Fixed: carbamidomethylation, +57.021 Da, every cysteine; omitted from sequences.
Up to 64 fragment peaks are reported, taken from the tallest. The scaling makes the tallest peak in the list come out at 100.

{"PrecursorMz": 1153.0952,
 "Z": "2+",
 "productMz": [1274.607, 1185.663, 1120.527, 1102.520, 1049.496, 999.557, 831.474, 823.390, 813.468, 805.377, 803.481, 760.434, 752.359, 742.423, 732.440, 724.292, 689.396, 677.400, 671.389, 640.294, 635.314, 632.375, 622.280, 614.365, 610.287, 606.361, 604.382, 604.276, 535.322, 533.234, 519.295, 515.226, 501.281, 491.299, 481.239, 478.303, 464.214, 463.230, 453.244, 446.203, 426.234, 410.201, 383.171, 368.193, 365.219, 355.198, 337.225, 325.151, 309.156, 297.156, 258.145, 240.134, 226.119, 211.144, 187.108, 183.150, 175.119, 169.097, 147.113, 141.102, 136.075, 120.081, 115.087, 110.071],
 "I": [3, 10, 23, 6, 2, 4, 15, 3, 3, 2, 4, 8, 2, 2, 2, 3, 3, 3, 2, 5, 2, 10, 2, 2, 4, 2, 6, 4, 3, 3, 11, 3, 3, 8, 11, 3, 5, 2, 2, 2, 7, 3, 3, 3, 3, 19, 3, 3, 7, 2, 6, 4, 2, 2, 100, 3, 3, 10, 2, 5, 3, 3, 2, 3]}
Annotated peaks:
ion	m/z
y2	187.108
b13	1120.527
y4	355.198
internal PSGPAA	481.239
internal PGPGPL	519.295
y2-H2O	169.097
y14	1185.663
y5	426.234
internal PGPG	309.156
y3	258.145
b13-H2O	1102.520
b5-H2O	464.214
b7	640.294
y3-H2O	240.134
internal PSGPA	410.201
internal PGPLLG	535.322
internal PL-CO	183.150
internal PGPL	365.219
b15	1274.607
internal PGPLL	478.303
b7-H2O	622.280
b12	1049.496
internal PL	211.144
internal GPAA	297.156
internal GPA	226.119
Match: EPAPSSAPSGPAAPGPGPLLGAAPAPA, 0.90
Error: +0.4 ppm
Explained intensity: 64%
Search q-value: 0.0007
Organism: Spodoptera frugiperda
Precursor neutral mass: 2304.176 Da
Stretches of unproven order: E1-A7, P8-A12, P14-G15, P16-A22, P26-A27

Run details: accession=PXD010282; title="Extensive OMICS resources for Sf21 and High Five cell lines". Species in the dataset: Spodoptera frugiperda and Trichoplusia ni. Sample conditions: strain: Sf21; material: cells; extract: tryptic peptides, high pH reversed-phase prefractionated; method: MaxQuant Andromeda peak list, HCD FTMS. Protease for the digest: trypsin. Peaks come from MaxQuant's processed lists, in which most multiply charged fragments are given as 1+.